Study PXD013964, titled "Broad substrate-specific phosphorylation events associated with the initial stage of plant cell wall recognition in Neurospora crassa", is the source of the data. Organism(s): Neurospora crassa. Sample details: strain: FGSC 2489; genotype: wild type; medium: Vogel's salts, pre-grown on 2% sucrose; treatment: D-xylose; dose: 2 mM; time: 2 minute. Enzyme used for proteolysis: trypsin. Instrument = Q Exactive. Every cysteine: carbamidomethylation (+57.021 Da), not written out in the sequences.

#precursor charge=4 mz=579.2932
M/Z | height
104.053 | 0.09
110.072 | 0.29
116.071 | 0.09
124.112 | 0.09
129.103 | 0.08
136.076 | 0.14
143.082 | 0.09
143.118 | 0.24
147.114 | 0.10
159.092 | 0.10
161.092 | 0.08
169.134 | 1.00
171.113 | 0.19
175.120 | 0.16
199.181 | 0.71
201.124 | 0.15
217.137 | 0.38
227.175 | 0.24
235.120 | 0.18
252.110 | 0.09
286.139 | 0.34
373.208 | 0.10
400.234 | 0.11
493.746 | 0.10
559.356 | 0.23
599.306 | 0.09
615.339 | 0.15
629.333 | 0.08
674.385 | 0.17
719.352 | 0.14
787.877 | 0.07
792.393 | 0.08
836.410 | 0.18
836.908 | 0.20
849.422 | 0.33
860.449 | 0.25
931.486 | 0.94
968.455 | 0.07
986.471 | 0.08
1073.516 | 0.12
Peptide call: LMGLDLPHGGHLSHGYQTPQR 0.98
Mass error: +0.0 ppm
Intensity explained: 38%
Bond coverage: 10 of 20
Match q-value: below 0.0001
Precursor neutral mass: 2313.144 Da
Assignments:
104.05: imm. M
110.07: imm. H
136.08: imm. Y
175.12: y1+
217.14: a2+
252.11: internal-HGG
286.14: internal-GLD
400.23: y3+
493.75: y8++
599.31: internal-PHGGHL
629.33: y5+
719.35: y13++
787.88: y14++
792.39: y6+
836.41: y15++
836.91: y15++ iso1
849.42: y7+
968.46: y8-H2O+
986.47: y8+
1073.52: y9+